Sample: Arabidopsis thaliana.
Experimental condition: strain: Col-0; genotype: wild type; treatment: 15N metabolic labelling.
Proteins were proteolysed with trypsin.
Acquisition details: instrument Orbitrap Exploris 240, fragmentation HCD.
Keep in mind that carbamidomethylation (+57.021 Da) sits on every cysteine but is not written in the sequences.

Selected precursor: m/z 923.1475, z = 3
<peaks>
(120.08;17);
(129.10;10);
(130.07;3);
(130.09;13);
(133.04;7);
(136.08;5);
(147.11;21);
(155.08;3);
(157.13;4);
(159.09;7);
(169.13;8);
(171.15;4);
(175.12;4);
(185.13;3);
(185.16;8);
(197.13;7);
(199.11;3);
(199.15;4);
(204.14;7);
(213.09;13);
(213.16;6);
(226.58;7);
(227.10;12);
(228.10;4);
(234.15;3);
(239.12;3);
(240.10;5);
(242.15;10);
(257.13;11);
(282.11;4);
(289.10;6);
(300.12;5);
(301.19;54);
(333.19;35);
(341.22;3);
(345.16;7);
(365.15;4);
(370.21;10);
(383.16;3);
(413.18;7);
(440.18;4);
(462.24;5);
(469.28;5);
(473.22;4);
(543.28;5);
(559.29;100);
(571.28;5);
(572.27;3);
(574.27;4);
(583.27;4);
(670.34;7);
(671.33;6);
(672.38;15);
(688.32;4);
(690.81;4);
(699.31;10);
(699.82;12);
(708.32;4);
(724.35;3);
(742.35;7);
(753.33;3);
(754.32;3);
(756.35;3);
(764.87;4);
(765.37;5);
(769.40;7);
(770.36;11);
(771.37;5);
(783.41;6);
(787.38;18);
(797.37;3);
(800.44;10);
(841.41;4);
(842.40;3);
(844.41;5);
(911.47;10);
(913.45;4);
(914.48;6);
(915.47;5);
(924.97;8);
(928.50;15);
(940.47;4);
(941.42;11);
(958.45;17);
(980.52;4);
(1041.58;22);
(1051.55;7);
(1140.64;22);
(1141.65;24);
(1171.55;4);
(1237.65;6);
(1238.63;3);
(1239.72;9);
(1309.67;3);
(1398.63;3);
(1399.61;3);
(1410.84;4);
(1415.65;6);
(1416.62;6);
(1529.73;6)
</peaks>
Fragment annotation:
- y1, 147.11
- y2, 333.19
- y3, 462.24
- y4, 559.29
- y5, 672.38
- y6, 800.44
- y7, 928.50
- y8, 1041.58
- y9, 1140.64
- y10, 1239.72
- b2, 185.13
- b3, 345.16
- b4, 473.22
- b5, 574.27
- b6, 688.32
- b7, 787.38
- b8, 844.41
- b9, 958.45
- b14, 1415.65
- y1-H2O, 129.10
- y1-NH3, 130.09
- y6-NH3, 783.41
- y7-NH3, 911.47
- b7-NH3, 770.36
- b9-NH3, 941.42
- b14-NH3, 1398.63
- a2, 157.13
- VV-CO internal, 171.15
- LV-CO internal, 185.16
- PE-CO internal, 199.11
- VV internal, 199.15
- PD internal, 213.09
- LV internal, 213.16
- PE internal, 227.10
- IQ internal, 242.15
- QQ internal, 257.13
- PDS-H2O internal, 282.11
- CQ internal, 289.10
- PDS internal, 300.12
- VIQ internal, 341.22
- IQQ internal, 370.21
- PEW internal, 413.18
- VIQQ internal, 469.28
- PDSTGL internal, 571.28
- imm C(cam), 133.04
- imm W, 159.09
- y9 M+1, 1141.65
Candidate sequences:
1. LACQTNVGNPDSTGLVVIQQLPEWK - 0.99
Theoretical neutral mass: 2766.4011 Da; Intensity explained: 63%; Backbone bonds with an ion: 19 of 24; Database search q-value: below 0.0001; Neutral mass: 2766.421 Da; Residues whose order the peaks leave open: L1-A2, P10-G14